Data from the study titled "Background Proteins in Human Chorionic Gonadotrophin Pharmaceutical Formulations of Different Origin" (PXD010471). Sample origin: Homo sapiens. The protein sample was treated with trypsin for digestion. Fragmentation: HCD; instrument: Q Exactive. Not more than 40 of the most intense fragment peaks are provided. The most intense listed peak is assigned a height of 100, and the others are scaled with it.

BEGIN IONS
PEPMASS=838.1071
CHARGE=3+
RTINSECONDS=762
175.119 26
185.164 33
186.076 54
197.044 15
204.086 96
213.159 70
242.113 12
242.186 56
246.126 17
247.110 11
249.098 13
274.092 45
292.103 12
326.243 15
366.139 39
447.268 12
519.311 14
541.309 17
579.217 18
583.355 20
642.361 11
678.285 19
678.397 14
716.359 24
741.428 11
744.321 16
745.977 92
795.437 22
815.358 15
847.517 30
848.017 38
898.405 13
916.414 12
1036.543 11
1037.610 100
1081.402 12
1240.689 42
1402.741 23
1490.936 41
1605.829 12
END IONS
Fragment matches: y10+ = 1037.610, oxonium HexNAc = 204.086, Y0++ = 745.977, b2+ = 213.159, int IK = 242.186, oxonium HexNAc-H2O = 186.076, oxonium NeuAc-H2O = 274.092, Y0+ = 1490.936, oxonium HexHexNAc = 366.139, Y1++ iso1 = 848.017, a2+ = 185.164, Y1++ = 847.517, y1+ = 175.119, y11++ = 583.355, y5+ = 541.309, b3+ = 326.243, y10++ = 519.311, oxonium NeuAc = 292.103, y7+ = 741.428, y6+ = 642.361
Proposed sequence: LVIKPAKVTPAPTR and O-linked sugar of composition HexNAc2Hex2NeuAc1 (+1021.360 Da), position not fixed by the fragments
Chance of being right: 90%
Precursor neutral mass: 2511.299 Da